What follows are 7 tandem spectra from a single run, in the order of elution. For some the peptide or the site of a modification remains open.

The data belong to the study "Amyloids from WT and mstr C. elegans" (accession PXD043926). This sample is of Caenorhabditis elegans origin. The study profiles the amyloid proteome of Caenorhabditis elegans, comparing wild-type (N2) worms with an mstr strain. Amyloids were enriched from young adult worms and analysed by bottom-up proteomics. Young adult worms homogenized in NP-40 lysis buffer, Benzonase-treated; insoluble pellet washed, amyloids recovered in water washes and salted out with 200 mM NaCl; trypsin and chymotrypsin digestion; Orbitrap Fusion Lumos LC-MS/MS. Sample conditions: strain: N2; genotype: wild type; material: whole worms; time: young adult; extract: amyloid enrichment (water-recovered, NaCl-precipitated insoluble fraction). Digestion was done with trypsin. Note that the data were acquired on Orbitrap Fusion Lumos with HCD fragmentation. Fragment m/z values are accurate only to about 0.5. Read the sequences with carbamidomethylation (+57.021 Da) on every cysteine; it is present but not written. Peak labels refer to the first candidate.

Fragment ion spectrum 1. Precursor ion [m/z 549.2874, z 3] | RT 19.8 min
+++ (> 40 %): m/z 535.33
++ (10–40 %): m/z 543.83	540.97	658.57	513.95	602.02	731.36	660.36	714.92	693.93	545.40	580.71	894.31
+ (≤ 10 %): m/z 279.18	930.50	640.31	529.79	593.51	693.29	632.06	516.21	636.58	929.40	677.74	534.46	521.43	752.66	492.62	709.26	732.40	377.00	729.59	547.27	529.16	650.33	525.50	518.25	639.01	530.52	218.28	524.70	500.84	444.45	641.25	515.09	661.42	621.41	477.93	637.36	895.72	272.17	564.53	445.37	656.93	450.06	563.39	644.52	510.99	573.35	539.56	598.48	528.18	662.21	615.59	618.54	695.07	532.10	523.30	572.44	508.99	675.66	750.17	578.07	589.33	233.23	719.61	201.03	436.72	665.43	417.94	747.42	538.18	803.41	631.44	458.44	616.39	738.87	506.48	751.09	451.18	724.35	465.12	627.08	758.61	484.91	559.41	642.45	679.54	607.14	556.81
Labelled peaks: 218.28 = y2 +AK; 444.45 = y4 +LL; 529.79 = y9²⁺; 518.25 = b4; 589.33 = b5 +A; 660.36 = b6 +A; 731.36 = b7 +A; 894.31 = b8 +Y; 602.02 = b10²⁺ +HK[Carbamyl]; 658.57 = b11²⁺ +L; 714.92 = b12²⁺ +L; 661.42 = b6 iso1; 732.40 = b7 iso1
Top candidate: MRDDAAAYHK[Carbamyl]LLAK
Match confidence: highly likely, 90%
Also possible: none

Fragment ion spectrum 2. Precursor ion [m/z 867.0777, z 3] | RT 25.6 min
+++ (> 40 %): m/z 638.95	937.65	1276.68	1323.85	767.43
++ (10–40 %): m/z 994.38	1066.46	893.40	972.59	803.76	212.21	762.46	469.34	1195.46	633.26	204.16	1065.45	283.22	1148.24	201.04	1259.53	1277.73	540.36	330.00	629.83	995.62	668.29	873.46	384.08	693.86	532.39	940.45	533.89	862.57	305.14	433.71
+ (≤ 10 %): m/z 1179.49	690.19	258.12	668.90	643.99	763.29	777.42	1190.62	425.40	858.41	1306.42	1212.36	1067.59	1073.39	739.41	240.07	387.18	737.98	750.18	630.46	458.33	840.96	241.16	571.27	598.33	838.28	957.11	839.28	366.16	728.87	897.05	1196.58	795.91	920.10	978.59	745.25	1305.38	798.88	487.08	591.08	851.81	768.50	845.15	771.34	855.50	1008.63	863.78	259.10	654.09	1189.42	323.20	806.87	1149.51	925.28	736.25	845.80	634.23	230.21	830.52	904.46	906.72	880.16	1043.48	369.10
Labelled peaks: 204.16 = y2 +GQ; 305.14 = y3 +T; 532.39 = y5 +KV; 633.26 = y6 +T; 762.46 = y7 +E; 893.40 = y8 +M; 994.38 = y9 +T; 1065.45 = y10 +A; 1179.49 = y11 +N; 1276.68 = y12 +P; 638.95 = y12²⁺; 425.40 = b4; 540.36 = b5 +D; 668.29 = b6 +Q; 937.65 = b9 +VVA; 1066.46 = b10 +E; 1195.46 = b11 +E; 1323.85 = b12 +Q; 803.76 = b15²⁺ +PNA; 1148.24 = b21²⁺; 767.43 = b7 or y14²⁺; 634.23 = y6 iso1; 763.29 = y7 iso1; 1067.59 = b10 iso1; 1196.58 = b11 iso1; 1277.73 = y12 iso1
Top candidate: PPTEDQVVAEEQPNATMETKVTGQ
Match confidence: almost certain, 99%
Also possible: none

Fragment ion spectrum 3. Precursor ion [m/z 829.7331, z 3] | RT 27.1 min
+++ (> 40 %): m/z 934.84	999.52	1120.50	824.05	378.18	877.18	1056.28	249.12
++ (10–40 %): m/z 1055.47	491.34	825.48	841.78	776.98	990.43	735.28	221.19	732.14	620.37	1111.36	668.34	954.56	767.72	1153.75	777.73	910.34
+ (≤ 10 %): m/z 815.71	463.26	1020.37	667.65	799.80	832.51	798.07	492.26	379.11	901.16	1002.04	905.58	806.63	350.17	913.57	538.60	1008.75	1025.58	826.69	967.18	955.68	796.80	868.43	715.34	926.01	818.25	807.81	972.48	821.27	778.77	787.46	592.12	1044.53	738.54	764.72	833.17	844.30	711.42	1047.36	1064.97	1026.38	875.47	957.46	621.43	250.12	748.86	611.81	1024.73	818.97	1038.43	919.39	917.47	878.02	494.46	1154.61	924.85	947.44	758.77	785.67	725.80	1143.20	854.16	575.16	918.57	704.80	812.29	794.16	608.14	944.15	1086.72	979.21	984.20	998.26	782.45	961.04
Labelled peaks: 378.18 = y3 +ACK; 491.34 = y4 +L; 620.37 = y5 +E; 806.63 = y7 +EG; 1120.50 = y10 +EGK; 735.28 = y19³⁺; 463.26 = b7²⁺; 748.86 = b12²⁺; 777.73 = b13²⁺ +G; 841.78 = b14²⁺ +K; 934.84 = b16²⁺ +EG; 1055.47 = b18²⁺ +EL; 832.51 = b14-H2O²⁺; 824.05 = parent-H2O³⁺; 379.11 = y3 iso1; 492.26 = y4 iso1; 621.43 = y5 iso1
Top candidate: QRPREEQ[Deamidated]AELEEGKEGELACK
Match confidence: more likely than not, 65%
Also possible: Q[Deamidated]RPREEQAELEEGKEGELACK (less likely, 15%); QRPREEQAELEEGKEGELACK at M+1 (less likely, 5%)

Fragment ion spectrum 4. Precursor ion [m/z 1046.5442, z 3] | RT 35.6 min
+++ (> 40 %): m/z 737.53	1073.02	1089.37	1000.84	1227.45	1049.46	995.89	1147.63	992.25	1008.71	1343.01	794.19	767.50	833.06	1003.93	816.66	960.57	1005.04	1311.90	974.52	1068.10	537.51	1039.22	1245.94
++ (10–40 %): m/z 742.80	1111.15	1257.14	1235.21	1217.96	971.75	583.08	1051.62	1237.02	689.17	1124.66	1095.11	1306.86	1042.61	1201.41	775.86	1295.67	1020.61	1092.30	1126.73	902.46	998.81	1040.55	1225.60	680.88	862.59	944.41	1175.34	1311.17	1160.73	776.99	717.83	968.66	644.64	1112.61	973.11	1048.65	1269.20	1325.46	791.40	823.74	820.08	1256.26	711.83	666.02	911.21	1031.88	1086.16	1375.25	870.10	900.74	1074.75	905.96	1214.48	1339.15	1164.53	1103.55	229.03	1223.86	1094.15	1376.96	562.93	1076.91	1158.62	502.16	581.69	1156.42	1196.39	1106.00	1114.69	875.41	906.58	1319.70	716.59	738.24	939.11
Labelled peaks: 1376.96 = y13; 689.17 = y13²⁺; 737.53 = y14²⁺ +P; 794.19 = y15²⁺ +L; 968.66 = y18²⁺ +YGE; 1235.21 = y22²⁺; 944.41 = b7; 537.51 = b8²⁺ +E; 1201.41 = b9 +Q; 775.86 = b12²⁺ +YGE; 1008.71 = y9 or b17²⁺; 1040.55 = parent-H2O³⁺
Top candidate: SFNRYFEEQYGELPAPSLPLRSPPLTK at M+1
Match confidence: less likely, 25%
Also possible: none

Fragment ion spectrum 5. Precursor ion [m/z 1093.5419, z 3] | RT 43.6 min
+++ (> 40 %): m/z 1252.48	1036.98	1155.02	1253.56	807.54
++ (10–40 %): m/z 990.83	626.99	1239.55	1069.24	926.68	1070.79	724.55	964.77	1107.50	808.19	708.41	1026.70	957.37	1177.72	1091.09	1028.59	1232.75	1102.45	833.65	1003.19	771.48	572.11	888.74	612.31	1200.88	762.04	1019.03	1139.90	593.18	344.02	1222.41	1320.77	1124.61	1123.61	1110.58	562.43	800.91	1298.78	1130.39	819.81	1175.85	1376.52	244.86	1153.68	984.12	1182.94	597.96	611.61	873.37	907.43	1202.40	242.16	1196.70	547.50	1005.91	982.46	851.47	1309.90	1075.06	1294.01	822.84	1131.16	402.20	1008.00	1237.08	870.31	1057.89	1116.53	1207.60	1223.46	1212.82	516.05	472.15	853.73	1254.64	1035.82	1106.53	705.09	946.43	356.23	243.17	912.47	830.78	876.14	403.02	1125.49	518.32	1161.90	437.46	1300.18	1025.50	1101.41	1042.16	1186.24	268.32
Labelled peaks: 1252.48 = y10; 626.99 = y10²⁺; 807.54 = y13²⁺ +PTY; 907.43 = y15²⁺ +IS; 1028.59 = y17²⁺ +LE; 242.16 = b2 +IK; 1123.61 = b10; 562.43 = b10²⁺; 1069.24 = y18-H2O²⁺; 1106.53 = b10-NH3; 1253.56 = y10 iso1
Top candidate: IKTINSFGYVVLEISPTYPEDNGEYICR at M+1
Match confidence: less likely, 25%
Also possible: IKTIN[Deamidated]SFGYVVLEISPTYPEDNGEYICR (less likely, 15%)
The extra dalton could be deamidation or an isotope peak.

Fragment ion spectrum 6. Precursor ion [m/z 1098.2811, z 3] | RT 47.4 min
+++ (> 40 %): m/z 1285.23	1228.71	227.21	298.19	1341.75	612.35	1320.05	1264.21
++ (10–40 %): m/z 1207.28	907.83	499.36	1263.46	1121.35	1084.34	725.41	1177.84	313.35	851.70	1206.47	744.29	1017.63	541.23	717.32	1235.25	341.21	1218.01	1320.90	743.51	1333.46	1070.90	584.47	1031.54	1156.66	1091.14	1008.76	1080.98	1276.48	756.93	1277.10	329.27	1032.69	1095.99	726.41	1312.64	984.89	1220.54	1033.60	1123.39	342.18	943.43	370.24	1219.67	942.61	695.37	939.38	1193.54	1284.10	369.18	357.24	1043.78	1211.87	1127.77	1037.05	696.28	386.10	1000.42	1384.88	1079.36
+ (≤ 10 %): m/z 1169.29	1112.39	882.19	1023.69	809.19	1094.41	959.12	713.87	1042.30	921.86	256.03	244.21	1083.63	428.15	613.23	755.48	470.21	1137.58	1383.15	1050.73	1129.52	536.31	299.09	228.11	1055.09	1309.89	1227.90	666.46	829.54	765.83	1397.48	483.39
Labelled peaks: 329.27 = y3 +GPR; 717.32 = y6 +FLQ; 1031.54 = y9 +NTV; 743.51 = y13²⁺; 907.83 = y16²⁺ +LKS; 1121.35 = y20²⁺; 1177.84 = y21²⁺ +L; 1341.75 = y24²⁺ +IIT; 227.21 = b2 +IL; 298.19 = b3 +A; 369.18 = b4 +A; 612.35 = b7 +GGE; 725.41 = b8 +I; 341.21 = a4; 613.23 = b7 iso1; 726.41 = b8 iso1
Top candidate: ILAAGGEIITLDQLALKSPK[Carbamyl]GENTVFLQGPR
Match confidence: more likely than not, 65%
Also possible: ILAAGGEIITLDQLALK[Carbamyl]SPKGENTVFLQGPR (less likely, 10%)
Localization is not certain.

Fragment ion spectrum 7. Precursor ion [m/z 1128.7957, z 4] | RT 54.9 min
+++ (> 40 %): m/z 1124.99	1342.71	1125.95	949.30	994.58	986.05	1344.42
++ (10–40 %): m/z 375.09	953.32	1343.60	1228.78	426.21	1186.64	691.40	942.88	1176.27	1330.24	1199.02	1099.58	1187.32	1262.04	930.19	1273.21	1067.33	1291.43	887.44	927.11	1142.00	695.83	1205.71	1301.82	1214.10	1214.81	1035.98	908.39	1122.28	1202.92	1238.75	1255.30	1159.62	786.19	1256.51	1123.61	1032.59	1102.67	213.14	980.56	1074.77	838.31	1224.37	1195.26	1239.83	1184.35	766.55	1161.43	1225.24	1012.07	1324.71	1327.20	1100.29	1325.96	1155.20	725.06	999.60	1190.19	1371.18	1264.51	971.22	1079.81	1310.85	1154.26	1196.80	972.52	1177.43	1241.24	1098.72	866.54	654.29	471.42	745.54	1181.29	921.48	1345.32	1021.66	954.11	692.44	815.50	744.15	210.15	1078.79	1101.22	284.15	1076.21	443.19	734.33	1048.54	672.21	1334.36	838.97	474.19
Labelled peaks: 375.09 = y3 +SLR; 474.19 = y4 +V; 691.40 = y6 +GC; 838.31 = y7 +F; 953.32 = y8 +D; 1067.33 = y9 +N; 1154.26 = y10 +S; 1255.30 = y11 +T; 1342.71 = y12 +S; 213.14 = b2 +LV; 766.55 = b13²⁺; 921.48 = b15²⁺ +FY; 1035.98 = b17²⁺ +ND; 692.44 = y6 iso1; 1343.60 = y12 iso1
Top candidate: LVPVNDPNLRVQWFYNDQPLMESNWISTSNDFGCVSLR at M+1
Match confidence: highly likely, 85%
Also possible: none